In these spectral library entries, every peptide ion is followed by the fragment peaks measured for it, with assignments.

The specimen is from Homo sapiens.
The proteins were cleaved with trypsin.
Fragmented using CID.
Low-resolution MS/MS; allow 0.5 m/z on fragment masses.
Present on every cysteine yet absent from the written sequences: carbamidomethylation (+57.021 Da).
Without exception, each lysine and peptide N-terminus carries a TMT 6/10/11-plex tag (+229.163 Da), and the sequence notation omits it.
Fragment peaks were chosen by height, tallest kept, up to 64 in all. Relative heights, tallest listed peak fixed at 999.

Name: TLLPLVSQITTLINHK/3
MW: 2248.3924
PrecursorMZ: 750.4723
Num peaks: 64
230.1 99
327.7 139
342.1 87
370.7 127 y4²⁺
376.3 647 y1
377.3 96 y1 iso1
434.0 681
444.1 169 b2
468.3 111
477.2 90
477.9 156 y6²⁺
513.3 531 y2
514.3 160 y2 iso1
528.4 104 y7²⁺
532.3 132
541.7 93
557.3 688 b3
558.4 376
585.1 150 y8²⁺
597.7 309
598.4 327 b9²⁺
610.2 139
627.3 999 y3
628.3 354 y3 iso1
636.3 122
639.7 115
640.7 100
648.8 153 y9²⁺ or b10²⁺
668.5 101
679.1 88
680.5 115
681.3 111
690.2 367
717.6 92
721.4 88
723.3 152
729.7 106
733.1 335
734.0 93
738.9 398
740.3 632 y4
741.6 669 y11²⁺
767.4 444 b5
768.4 229 b5 iso1
777.6 94
847.2 153 y13²⁺
847.9 145
853.3 209 y5
854.4 195
862.8 177
866.5 486 b6
867.5 292 b6 iso1
919.4 162
937.9 252
954.6 314 y6
955.5 229 y6 iso1
1011.3 100
1048.0 124
1055.6 312 y7
1056.8 309
1064.4 92
1081.6 141 b8
1082.6 194
1195.8 105
Estimated confidence: very high